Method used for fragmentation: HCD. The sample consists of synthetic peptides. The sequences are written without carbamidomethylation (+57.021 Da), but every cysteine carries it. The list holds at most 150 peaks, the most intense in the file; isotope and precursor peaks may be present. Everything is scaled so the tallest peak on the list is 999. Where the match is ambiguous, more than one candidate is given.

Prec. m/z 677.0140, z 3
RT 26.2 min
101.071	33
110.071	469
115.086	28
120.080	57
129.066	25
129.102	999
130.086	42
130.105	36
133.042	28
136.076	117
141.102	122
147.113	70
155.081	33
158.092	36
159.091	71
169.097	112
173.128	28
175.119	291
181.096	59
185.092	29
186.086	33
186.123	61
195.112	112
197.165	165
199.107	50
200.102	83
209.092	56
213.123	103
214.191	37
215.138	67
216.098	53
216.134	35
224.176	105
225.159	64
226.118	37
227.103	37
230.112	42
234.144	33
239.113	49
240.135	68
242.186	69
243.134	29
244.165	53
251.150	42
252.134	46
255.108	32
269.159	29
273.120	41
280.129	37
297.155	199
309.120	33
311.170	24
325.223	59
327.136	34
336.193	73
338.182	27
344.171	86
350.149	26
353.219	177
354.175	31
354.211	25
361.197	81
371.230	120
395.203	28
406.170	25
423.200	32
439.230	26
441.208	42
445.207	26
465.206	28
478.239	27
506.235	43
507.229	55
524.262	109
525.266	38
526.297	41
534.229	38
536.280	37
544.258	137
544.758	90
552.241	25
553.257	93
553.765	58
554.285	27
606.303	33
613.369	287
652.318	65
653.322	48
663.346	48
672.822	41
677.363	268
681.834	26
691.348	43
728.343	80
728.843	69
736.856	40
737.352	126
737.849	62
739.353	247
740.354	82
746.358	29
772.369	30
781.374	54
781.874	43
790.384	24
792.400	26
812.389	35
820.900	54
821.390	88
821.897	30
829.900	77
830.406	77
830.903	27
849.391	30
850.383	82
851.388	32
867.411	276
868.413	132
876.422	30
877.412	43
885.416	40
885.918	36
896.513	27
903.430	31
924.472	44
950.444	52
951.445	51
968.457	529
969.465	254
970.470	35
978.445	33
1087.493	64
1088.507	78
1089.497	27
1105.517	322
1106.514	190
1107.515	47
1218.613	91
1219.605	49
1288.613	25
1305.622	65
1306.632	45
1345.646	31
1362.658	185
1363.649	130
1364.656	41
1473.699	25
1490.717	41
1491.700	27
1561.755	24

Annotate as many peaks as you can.
175.119: y1
361.197: y2
524.262: y3
652.318: y4
739.353: y5
867.411: y6
968.457: y7
1105.517: y8
553.257: y8^2+
1218.613: y9
1305.622: y10
1362.658: y11
681.834: y11^2+
1490.717: y12
1561.755: y13
781.374: y13^2+
829.900: y14^2+
242.186: b2
371.230: b3
158.092: y1-NH3
344.171: y2-NH3
507.229: y3-NH3
849.391: y6-H2O
850.383: y6-NH3
950.444: y7-H2O
1087.493: y8-H2O
1088.507: y8-NH3
544.258: y8-H2O^2+
1288.613: y10-NH3
1345.646: y11-NH3
672.822: y11-H2O^2+
1473.699: y12-NH3
736.856: y12-H2O^2+
737.352: y12-NH3^2+
772.369: y13-H2O^2+
820.900: y14-H2O^2+
821.390: y14-NH3^2+
885.416: y15-H2O^2+
224.176: b2-H2O
225.159: b2-NH3
353.219: b3-H2O
214.191: a2
141.102: int. PA-CO
169.097: int. PA
186.086: int. QG
199.107: int. EP-CO
200.102: int. AQ
209.092: int. EP-H2O
215.138: int. LE-CO
216.098: int. QS
227.103: int. EP
230.112: int. TQ
239.113: int. HT
243.134: int. LE
251.150: int. LH
255.108: int. QGS-H2O
273.120: int. QGS
297.155: int. PAQ
338.182: int. SLH
350.149: int. YW
354.175: int. PAQG
395.203: int. GSLH
439.230: int. SLHT
441.208: int. PAQGS
445.207: int. TQSQ
101.071: immonium Q
110.071: immonium H
136.076: immonium Y
159.091: immonium W
525.266: y3 isotope
544.758: y8-H2O^2+ isotope
653.322: y4 isotope
737.849: y12-NH3^2+ isotope
740.354: y5 isotope
781.874: y13^2+ isotope
821.897: y14-NH3^2+ isotope
830.406: y14^2+ isotope
830.903: y14^2+ 2nd isotope
851.388: y6-NH3 isotope
868.413: y6 isotope
885.918: y15-H2O^2+ isotope
951.445: y7-H2O isotope
969.465: y7 isotope
970.470: y7 2nd isotope
1106.514: y8 isotope
1107.515: y8 2nd isotope
1219.605: y9 isotope
1306.632: y10 isotope

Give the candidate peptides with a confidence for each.
1. KLEPAQGSLHTQSQYWR [confident, 99%]

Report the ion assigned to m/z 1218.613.
For m/z 1218.613, the assignment is y9: the last 9 residues (LHTQSQYWR), charge 1+.

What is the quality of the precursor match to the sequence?
By calculation the m/z is 677.0132, which means an error of +1.2 ppm.

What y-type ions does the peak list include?
y1, y2, y3, y4, y5, y6, y7, y8, y9, y10, y11, y12, y13 and y14.

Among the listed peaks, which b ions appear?
b2 and b3.